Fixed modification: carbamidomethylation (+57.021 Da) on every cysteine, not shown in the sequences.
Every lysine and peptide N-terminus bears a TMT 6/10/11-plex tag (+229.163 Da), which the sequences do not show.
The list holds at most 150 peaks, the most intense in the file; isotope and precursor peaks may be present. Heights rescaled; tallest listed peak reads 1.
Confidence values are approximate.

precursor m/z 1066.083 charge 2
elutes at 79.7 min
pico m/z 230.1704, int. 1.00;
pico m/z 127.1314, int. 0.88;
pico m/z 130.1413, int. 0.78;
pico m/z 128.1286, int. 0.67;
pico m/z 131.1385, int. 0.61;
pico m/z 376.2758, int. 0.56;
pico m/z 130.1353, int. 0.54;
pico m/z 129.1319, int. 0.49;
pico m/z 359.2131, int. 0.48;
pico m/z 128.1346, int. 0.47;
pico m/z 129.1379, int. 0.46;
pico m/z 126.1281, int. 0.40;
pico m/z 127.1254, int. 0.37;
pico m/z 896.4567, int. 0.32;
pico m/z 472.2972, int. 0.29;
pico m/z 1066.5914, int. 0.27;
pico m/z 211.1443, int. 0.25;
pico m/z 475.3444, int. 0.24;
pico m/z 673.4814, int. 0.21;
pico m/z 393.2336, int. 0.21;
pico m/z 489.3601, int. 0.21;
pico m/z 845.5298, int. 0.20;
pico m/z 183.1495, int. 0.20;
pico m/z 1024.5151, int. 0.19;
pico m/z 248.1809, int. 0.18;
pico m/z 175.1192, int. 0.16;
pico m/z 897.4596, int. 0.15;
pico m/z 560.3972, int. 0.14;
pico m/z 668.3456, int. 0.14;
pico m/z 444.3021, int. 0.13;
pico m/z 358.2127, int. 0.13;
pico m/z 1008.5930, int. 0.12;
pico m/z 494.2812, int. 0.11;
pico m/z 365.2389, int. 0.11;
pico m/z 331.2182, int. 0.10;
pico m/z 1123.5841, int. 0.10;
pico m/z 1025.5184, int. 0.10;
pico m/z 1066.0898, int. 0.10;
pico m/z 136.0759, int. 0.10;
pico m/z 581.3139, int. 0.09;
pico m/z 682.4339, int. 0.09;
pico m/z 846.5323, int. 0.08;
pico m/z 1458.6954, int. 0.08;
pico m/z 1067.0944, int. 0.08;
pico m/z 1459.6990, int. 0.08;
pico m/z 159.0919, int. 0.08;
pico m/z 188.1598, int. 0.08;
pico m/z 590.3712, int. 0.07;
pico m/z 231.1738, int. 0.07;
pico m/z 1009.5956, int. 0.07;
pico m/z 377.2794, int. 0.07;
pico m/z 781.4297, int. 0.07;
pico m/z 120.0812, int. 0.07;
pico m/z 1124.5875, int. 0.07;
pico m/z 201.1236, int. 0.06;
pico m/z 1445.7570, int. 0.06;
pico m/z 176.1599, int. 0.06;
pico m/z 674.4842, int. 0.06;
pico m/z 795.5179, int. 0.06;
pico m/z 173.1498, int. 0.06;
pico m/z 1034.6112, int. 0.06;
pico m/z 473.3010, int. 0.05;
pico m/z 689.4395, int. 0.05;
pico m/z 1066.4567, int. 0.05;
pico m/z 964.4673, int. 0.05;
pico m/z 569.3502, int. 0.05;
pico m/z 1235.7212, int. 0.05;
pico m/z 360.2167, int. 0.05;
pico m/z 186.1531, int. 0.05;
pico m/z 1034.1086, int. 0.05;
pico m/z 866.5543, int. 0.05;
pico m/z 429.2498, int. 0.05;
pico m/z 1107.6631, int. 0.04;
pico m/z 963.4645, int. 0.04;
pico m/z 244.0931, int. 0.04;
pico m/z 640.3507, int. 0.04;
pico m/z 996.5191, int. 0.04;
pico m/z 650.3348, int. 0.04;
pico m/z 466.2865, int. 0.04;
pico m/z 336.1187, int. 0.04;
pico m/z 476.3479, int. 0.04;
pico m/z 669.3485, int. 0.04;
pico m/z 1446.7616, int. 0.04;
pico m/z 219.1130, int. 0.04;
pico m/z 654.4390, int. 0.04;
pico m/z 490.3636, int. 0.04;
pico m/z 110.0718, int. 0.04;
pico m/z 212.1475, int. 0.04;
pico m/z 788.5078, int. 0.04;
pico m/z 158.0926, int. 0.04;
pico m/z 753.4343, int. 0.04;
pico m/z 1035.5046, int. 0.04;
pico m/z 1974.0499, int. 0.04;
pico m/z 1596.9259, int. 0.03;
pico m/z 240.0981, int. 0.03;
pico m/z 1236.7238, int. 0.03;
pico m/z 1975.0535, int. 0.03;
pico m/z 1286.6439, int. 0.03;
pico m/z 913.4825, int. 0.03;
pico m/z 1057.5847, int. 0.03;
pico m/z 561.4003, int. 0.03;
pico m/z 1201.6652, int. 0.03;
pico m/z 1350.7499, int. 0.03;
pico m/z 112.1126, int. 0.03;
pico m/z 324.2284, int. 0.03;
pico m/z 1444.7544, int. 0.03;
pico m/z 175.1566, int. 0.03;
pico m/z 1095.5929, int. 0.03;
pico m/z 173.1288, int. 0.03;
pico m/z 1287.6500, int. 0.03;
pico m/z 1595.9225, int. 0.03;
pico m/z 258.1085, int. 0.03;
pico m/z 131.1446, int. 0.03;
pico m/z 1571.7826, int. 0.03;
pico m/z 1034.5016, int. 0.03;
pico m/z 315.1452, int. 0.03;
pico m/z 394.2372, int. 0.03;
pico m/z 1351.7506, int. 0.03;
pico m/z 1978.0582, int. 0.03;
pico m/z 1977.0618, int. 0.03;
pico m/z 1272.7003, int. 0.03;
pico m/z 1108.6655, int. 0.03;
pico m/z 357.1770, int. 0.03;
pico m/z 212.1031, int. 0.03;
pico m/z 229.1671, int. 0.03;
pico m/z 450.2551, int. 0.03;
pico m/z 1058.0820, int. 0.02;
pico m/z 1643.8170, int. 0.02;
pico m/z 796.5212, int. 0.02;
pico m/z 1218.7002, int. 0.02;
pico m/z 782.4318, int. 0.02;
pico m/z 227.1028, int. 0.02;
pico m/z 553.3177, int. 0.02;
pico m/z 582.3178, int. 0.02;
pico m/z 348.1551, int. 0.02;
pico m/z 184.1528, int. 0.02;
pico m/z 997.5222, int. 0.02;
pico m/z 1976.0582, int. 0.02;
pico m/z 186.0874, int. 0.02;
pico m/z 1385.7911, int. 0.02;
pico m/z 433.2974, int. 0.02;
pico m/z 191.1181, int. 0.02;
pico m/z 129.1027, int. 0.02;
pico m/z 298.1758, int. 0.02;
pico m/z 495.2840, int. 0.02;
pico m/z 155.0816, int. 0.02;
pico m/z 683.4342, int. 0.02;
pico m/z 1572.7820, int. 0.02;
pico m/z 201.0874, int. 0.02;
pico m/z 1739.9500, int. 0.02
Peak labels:
y1+ 376.2758
y2+ 489.3601
y3+ 560.3972
y4+ 673.4814
y5+ 788.5078
y6+ 845.5298
y7+ 1008.5930
y8+ 1107.6631
y9+ 1235.7212
y10+ 1350.7499
b1+ 393.2336
b2+ 494.2812
b3+ 581.3139
b4+ 668.3456
b5+ 781.4297
b6+ 896.4567
b7+ 1024.5151
b8+ 1123.5841
b9+ 1286.6439
b11+ 1458.6954
b12+ 1571.7826
y9-NH3+ 1218.7002
b4-H2O+ 650.3348
a1+ 365.2389
a2+ 466.2865
a3+ 553.3177
a4+ 640.3507
a5+ 753.4343
a7+ 996.5191
a8+ 1095.5929
parent-NH3++ 1057.5847
parent++ 1066.0898
int YGD 336.1187
int LDQ 357.1770
immonium Y 136.0759
intact tag 230.1704
reporter 126.1281
reporter 127.1254
reporter 127.1314
reporter 128.1286
reporter 128.1346
reporter 129.1319
reporter 129.1379
reporter 130.1353
reporter 130.1413
reporter 131.1385
reporter 131.1446
intact tag isotope 231.1738
y1+ isotope 377.2794
b1+ isotope 394.2372
y2+ isotope 490.3636
b2+ isotope 495.2840
y3+ isotope 561.4003
b3+ isotope 582.3178
b4+ isotope 669.3485
y4+ isotope 674.4842
b5+ isotope 782.4318
y6+ isotope 846.5323
b6+ isotope 897.4596
a7+ isotope 997.5222
y7+ isotope 1009.5956
b7+ isotope 1025.5184
parent-NH3++ isotope 1058.0820
y8+ isotope 1108.6655
b8+ isotope 1124.5875
y9+ isotope 1236.7238
b9+ isotope 1287.6500
y10+ isotope 1351.7506
b11+ isotope 1459.6990
b12+ isotope 1572.7820
Ranked matches:
1. YTSSLDQVYGDLALK (prob. 0.90)
Theoretical neutral mass: 2130.1614 Da
Explained intensity: 69%
Backbone bonds with an ion: 14 of 14
Residues the ladder does not order: none

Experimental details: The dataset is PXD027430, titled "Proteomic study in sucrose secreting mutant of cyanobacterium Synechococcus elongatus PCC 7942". The sample was prepared from Synechococcus elongatus PCC 7942 = FACHB-805. Recorded for this sample: strain: PCC 7942. Digestion was done with trypsin. The measurements were made on Q Exactive HF.